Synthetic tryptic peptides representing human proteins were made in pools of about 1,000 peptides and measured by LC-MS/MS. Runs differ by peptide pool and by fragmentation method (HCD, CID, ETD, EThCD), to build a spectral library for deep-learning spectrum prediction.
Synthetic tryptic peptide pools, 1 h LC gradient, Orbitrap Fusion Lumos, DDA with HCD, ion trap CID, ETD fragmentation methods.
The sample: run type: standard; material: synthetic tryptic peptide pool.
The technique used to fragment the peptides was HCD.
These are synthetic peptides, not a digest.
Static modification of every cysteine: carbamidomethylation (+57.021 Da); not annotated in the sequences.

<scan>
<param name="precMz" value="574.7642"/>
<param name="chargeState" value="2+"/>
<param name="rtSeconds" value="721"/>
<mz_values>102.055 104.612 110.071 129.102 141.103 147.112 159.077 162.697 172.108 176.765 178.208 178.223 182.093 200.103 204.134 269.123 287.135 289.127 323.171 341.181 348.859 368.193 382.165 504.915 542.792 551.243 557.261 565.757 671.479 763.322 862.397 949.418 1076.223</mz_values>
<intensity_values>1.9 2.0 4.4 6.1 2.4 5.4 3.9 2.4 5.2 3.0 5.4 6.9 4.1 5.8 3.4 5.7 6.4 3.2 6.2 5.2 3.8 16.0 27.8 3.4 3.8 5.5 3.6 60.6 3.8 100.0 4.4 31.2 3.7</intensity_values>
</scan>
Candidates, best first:
#1 QASVPDDSSSR, 0.90
Calculated monoisotopic mass: 1147.5105 Da
Explained intensity: 78%
Bond coverage: 4 of 10
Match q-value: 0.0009
Peptide ends: one end was not made by the enzyme
Residues whose order the peaks leave open: Q1-A2, P5-D6, D7-R11
Peak assignments:
551.243	y5
763.322	y7 +PD
382.165	y7^2
862.397	y8 +V
949.418	y9 +S
200.103	b2 +QA
287.135	b3 +S
182.093	b2-H2O
269.123	b3-H2O
368.193	b4-H2O
172.108	a2
565.757	precursor-H2O^2
159.077	internal AS